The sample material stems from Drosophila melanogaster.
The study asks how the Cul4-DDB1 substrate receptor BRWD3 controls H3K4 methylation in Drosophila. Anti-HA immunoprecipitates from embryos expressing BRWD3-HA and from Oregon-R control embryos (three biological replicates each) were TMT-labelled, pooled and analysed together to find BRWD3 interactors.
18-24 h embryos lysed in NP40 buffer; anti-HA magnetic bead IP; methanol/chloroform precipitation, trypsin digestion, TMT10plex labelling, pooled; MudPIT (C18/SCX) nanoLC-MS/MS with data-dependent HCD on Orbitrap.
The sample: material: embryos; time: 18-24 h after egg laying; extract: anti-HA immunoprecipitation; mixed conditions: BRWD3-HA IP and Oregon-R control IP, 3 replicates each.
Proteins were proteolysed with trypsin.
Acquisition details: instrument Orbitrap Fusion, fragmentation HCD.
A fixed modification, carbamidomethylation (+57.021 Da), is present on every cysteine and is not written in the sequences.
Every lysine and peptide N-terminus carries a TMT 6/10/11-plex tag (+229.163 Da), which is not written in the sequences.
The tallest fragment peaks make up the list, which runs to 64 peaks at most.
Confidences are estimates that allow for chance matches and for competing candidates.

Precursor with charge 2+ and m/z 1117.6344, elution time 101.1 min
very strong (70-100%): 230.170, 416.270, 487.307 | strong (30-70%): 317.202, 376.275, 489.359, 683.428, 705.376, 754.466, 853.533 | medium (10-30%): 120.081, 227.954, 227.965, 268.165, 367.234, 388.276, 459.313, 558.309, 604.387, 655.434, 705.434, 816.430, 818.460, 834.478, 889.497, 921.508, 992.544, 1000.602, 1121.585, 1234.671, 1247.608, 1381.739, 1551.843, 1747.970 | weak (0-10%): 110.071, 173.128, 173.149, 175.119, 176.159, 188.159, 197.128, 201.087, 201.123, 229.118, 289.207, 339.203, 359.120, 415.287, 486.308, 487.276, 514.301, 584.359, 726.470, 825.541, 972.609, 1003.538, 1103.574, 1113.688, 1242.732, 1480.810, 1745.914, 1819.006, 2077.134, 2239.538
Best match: SVAPVAVFIEASETDLK 99%
Modifications: only the fixed ones; Monoisotopic mass: 2233.2611 Da; Precursor mass error: -3.1 ppm; Explained intensity: 79%; Bonds covered: 16 of 16; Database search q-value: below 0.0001; Source protein: Eukaryotic translation initiation factor 4G1, isoform B (eIF4G1, A8DZ29); Organism: Drosophila melanogaster; Neutral mass: 2233.254 Da; Order not shown by the fragments: none
Ion assignments: 120.081 immonium F | 197.128 PV internal | 201.087 EA internal | 201.123 DL-CO internal | 229.118 DL internal | 230.170 tag ion | 268.165 VAP internal | 289.207 a1 | 317.202 b1 | 339.203 APVA internal | 367.234 VAPV internal | 376.275 y1 | 388.276 a2 | 416.270 b2 | 459.313 a3 | 487.307 b3 | 489.359 y2 | 514.301 PVAVF internal | 584.359 b4 | 604.387 y3 | 655.434 a5 | 683.428 b5 | 705.434 y4 | 726.470 a6 | 754.466 b6 | 825.541 a7 | 834.478 y5 | 853.533 b7 | 921.508 y6 | 972.609 a8 | 992.544 y7 | 1000.602 b8 | 1103.574 y8-H2O | 1113.688 b9 | 1121.585 y8 | 1234.671 y9 | 1242.732 b10 | 1381.739 y10 | 1480.810 y11 | 1551.843 y12 | 1745.914 b15 | 1747.970 y14 | 1819.006 y15